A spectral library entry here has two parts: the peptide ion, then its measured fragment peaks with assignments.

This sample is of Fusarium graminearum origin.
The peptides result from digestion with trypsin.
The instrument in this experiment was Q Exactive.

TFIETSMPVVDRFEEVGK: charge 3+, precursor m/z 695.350
  147.113 8 y1+
  155.082 5
  169.098 4
  169.134 5 internal PV-CO
  171.150 6
  175.119 7
  176.107 4
  190.054 15
  197.129 4 internal PV
  204.135 18 y2+
  215.140 12 internal IE-CO
  221.129 100 a2+
  226.155 5
  233.165 6
  243.134 15 internal IE
  244.131 5
  244.166 7
  249.124 49 b2+
  250.124 12
  300.118 9 internal ETS-H2O
  303.203 9 y3+
  318.130 6 internal ETS
  319.097 14
  327.204 5
  362.209 4 b3+
  432.180 8
  432.246 5 y4+
  458.299 14
  487.301 6
  506.277 5
  586.811 6
  637.844 33 y11++
  638.345 35 y11++ iso1
  703.362 9 y12++
  746.880 11 y13++
  788.892 4 y14-NH3++
  797.407 15 y14++
  797.905 19 y14++ iso1
  813.424 37
  834.469 4
  844.425 5
  846.508 4
  852.911 5 y15-H2O++
  861.923 17 y15++
  862.424 22 y15++ iso1
  864.457 7 y7+
  918.461 10 y16++
  926.506 4
  948.488 8
  972.478 7
  974.483 4
  979.488 7 y8+
  1061.557 6
  1062.567 8
  1071.549 9
  1078.566 11 y9+
  1138.619 8
  1146.573 8
  1177.630 4 y10+
  1190.610 9
  1256.666 7 y11-H2O+
  1274.677 58 y11+
  1421.644 5
  1492.732 4 y13+
Match confidence: 0.99